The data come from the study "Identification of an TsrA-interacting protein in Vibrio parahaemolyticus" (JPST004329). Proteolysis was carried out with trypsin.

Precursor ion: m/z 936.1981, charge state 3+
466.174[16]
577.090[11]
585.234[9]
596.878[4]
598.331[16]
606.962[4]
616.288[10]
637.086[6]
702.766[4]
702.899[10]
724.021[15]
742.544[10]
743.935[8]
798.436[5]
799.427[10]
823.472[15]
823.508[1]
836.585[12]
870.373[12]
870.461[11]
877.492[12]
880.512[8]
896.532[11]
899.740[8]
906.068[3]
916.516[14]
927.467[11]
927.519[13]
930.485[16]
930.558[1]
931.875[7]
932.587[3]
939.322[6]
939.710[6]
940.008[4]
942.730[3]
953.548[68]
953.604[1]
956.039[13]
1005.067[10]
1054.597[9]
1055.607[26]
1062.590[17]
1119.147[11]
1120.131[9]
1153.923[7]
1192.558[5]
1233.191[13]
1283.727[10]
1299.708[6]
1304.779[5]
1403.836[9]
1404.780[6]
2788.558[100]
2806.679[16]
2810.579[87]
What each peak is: 798.44 is b7; 896.53 is y9; 927.52 is b17++; 953.55 is y10; 956.04 is b18++; 1005.07 is y20++; 1054.60 is y11; 1062.59 is y21++; 1119.15 is y22++; 1233.19 is y24++; 1403.84 is y14
Best hit: ELVLDIDHNAALVVIHTGPGAAQLIAR
Reliability: highly likely, 90%
Alternatives: none
PTMs: none
Formula: C125H208N36O37
Monoisotopic mass: 2805.5501 Da
Explained intensity: 24%
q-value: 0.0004
Stretches of unproven order: E1-V3, L4-D5, H8-V13, V14-H16, P19-R27